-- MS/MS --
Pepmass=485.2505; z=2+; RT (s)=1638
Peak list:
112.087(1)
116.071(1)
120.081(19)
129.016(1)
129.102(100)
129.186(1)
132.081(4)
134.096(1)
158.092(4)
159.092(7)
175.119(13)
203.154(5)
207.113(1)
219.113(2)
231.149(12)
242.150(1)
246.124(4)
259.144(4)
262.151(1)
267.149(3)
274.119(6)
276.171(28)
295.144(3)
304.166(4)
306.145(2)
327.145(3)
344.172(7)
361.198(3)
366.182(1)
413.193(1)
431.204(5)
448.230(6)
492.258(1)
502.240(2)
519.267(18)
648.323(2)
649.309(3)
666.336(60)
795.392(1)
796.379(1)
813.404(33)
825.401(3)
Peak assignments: 112.087 -> imm(R-NH3), 120.081 -> imm(F), 129.102 -> a(1), 158.092 -> y(1)-NH3, 159.092 -> imm(W), 175.119 -> y(1), 219.113 -> FA internal, 246.124 -> SW-CO internal, 267.149 -> FF-CO internal, 274.119 -> SW internal, 276.171 -> a(2), 295.144 -> FF internal, 304.166 -> b(2), 306.145 -> FAS internal, 344.172 -> y(2)-NH3, 361.198 -> y(2), 366.182 -> FFA internal, 431.204 -> y(3)-NH3, 448.230 -> y(3), 502.240 -> y(4)-NH3, 519.267 -> y(4), 648.323 -> y(5)-H2O, 649.309 -> y(5)-NH3, 666.336 -> y(5), 796.379 -> y(6)-NH3, 813.404 -> y(6)
Proposed sequence: (cam)-VFFASWR
Confidence: probable
PTMs: carbamidomethylation on the N-terminus | Formula: C48H64N12O10 | Calculated mass: 968.4868 Da | Error: -0.4 ppm | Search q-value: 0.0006 | Source protein: Myeloperoxidase (MPO, P05164) | Observed mass: 968.486 Da

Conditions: The specimen is from Homo sapiens. Experimental condition: material: sputum. The digestion used trypsin. The instrument used was Q Exactive HF.